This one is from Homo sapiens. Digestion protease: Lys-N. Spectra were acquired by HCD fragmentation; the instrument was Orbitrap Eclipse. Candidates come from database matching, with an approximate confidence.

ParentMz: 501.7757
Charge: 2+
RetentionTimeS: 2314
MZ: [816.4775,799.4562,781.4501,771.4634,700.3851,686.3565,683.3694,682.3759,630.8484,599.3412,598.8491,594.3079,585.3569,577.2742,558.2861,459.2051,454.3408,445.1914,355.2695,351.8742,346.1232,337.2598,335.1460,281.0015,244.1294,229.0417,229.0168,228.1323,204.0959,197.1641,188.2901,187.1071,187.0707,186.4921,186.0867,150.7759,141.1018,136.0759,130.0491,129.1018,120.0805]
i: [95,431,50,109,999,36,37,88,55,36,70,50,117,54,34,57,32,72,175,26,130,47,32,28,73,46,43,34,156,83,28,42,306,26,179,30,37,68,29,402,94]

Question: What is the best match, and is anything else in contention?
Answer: KLITEDVQG (99%)

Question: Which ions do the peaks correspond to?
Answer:
ion	m/z
y2-18	186.0867
y2-17	187.0707
y2	204.0959
VQ internal	228.1323
b3-18	337.2598
TED internal	346.1232
b3	355.2695
TEDV internal	445.1914
ITED internal	459.2051
b5	585.3569
b6-18	682.3759
b6-17	683.3694
b6	700.3851
a7	771.4634
b7-18	781.4501
b7	799.4562